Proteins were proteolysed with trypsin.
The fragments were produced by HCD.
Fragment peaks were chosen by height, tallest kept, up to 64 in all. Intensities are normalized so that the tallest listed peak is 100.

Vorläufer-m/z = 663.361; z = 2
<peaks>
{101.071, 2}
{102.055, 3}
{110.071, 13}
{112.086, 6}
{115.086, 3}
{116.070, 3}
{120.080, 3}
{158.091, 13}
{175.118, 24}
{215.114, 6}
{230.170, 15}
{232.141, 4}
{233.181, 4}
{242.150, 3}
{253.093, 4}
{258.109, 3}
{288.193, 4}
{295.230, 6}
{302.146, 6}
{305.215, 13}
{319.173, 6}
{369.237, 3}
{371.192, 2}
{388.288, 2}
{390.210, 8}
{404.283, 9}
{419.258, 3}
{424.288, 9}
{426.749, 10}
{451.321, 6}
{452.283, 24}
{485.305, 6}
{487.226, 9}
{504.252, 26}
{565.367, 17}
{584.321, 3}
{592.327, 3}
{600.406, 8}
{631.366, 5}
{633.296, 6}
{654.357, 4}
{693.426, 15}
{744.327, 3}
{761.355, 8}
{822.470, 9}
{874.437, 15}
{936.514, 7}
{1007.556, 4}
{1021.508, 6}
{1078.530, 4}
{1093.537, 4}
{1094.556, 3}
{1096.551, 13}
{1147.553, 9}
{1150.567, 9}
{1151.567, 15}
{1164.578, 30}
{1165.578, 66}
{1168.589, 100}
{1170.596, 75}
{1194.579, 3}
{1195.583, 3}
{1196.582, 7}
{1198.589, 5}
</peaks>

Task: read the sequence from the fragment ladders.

A precursor at m/z 663.361 with charge 2+ means a neutral mass of 1324.707 Da.

Start at 19.018 (water plus a proton) and follow the y series from the C-terminus:
y1 175.118: +156.100 = R
y2 232.141: +57.023 = G
y3 319.173: +87.032 = S
y4 390.210: +71.037 = A
y5 504.252: +114.042 = N
y6 633.296: +129.044 = E
y7 761.355: +128.059 = Q
y8 874.437: +113.082 = L/I
Remaining mass between the last y ion and MH+: 451.28 = F with the terminal +304.21

b series read N-terminus first; origin at a proton (1.007):
b1 452.283: +451.276 = F with the terminal +304.21
b2 565.367: +113.084 = L/I
b3 693.426: +128.059 = Q
b4 822.470: +129.044 = E
b5 936.514: +114.044 = N
b6 1007.556: +71.042 = A
Whole peptide (MH+, less water) minus the last b ion: 300.15 = an unassigned stretch

The matched peptide is [+304.2071]-FLQENASGR, calculated mass 1324.706 Da. These steps cannot tell L from I.

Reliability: 99%
Identified fragments: {"y5": 504.252, "b1": 452.283, "y1": 175.118, "b2": 565.367, "y8": 874.437, "b3": 693.426, "y1-17": 158.091, "whole tag": 305.215, "b4": 822.470, "y5-17": 487.226, "a1": 424.288, "y7": 761.355, "y4": 390.210, "b5": 936.514, "R-17 immonium": 112.086, "y3-17": 302.146, "y3": 319.173, "y6": 633.296, "y2-17": 215.114, "y2": 232.141, "prec-18^2": 654.357, "b6": 1007.556, "y7-17": 744.327, "E immonium": 102.055, "F immonium": 120.080, "Q immonium": 101.071, "internal LQE": 371.192}